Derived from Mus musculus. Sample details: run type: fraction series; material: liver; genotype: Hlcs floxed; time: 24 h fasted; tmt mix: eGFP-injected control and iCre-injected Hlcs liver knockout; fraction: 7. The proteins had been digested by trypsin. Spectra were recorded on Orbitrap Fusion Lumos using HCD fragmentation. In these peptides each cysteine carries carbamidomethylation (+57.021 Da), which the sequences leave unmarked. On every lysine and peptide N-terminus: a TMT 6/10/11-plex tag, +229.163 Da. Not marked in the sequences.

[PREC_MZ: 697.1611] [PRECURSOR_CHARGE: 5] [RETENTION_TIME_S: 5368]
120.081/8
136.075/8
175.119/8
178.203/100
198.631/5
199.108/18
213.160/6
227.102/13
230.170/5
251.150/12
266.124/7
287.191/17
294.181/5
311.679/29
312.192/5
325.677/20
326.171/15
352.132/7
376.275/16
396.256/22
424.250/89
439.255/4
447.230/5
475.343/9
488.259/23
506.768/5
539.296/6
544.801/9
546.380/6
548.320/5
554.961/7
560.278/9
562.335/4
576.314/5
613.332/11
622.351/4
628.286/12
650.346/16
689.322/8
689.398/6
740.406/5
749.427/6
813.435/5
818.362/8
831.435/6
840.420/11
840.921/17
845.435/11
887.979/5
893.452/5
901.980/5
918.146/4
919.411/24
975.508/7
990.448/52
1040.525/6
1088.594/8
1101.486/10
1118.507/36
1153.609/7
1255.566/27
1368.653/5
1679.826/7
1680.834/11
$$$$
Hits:
  GHPEPLDLHLGM(+15.99)FLPTLLHQATEEQQER: 99%
Mods: oxidation on M12
Molecular formula: C151[13C]4H242N41[15N]O47S
Calculated mass: 3480.7663 Da
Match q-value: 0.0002
Peak assignments:
175.119: y1 +R
560.278: y4 +QQE
689.322: y5 +E
818.362: y6 +E
919.411: y7 +T
990.448: y8 +A
1118.507: y9 +Q
1255.566: y10 +H
628.286: y10++
1368.653: y11 +L
1679.826: y14 +PTL
840.420: y14++
287.191: b1 +G
424.250: b2 +H
650.346: b4 +PE
325.677: b4++
975.508: b7 +PLD
488.259: b7++
1088.594: b8 +L
544.801: b8++
613.332: b9++ +H
845.435: b13++
901.980: b14++ +L
1101.486: y9-NH3
396.256: a2
622.351: a4
199.108: int. PT
227.102: int. PE
251.150: int. LH
266.124: int. HQ
294.181: int. LPT-H2O
312.192: int. LPT
326.171: int. PLD
352.132: int. GM(+15.99)F
439.255: int. PLDL
562.335: int. PTLLH
576.314: int. PLDLH
689.398: int. PLDLHL
120.081: immonium F
230.170: whole tag
840.921: y14++ iso1
1680.834: y14 iso1